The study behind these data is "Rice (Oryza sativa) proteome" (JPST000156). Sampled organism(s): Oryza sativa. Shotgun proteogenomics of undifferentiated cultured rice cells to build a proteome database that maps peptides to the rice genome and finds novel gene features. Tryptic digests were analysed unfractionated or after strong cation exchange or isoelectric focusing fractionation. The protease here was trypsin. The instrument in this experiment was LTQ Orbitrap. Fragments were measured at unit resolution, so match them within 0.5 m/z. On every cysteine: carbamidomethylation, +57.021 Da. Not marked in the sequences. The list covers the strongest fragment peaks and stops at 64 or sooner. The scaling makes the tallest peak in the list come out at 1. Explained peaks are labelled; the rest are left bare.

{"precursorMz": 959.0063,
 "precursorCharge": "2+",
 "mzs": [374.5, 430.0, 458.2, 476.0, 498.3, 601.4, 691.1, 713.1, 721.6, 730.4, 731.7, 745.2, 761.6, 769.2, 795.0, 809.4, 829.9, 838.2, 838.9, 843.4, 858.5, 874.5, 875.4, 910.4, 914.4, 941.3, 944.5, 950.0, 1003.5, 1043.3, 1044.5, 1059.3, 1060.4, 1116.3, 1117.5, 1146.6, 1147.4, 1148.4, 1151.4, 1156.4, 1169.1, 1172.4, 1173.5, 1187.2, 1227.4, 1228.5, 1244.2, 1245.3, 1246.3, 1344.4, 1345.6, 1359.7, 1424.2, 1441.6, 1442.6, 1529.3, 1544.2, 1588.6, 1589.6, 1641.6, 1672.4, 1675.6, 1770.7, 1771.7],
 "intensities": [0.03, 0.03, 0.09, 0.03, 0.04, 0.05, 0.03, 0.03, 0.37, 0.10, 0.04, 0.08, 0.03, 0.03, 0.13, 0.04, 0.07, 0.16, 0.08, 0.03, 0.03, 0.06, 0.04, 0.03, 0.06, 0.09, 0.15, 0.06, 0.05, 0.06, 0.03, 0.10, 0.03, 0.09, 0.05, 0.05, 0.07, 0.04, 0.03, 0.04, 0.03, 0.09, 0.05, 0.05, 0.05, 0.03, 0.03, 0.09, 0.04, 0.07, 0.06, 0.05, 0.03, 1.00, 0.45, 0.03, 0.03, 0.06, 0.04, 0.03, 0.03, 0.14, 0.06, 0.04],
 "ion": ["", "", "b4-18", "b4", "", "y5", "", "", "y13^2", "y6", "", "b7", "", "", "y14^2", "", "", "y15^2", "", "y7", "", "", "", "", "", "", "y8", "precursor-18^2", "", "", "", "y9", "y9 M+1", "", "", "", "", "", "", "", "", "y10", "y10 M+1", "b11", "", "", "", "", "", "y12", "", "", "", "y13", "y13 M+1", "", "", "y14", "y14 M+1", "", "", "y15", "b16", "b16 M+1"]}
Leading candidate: LQSFPGDLDTLEQVQVK - strong, 90%
Modifications: none; Molecular formula: C85H137N21O29; Theoretical neutral mass: 1915.9891 Da; Error: +4.7 ppm; Matched intensity: 66%; Backbone bonds with an ion: 11 of 16; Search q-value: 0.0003; Protein: Adenylosuccinate synthetase 1, chloroplastic (PURA1, Q10R17); Organism: Oryza sativa; Observed mass: 1915.998 Da; Order not fixed by the main ion series: L1-Q2, G6-D7, Q13-V16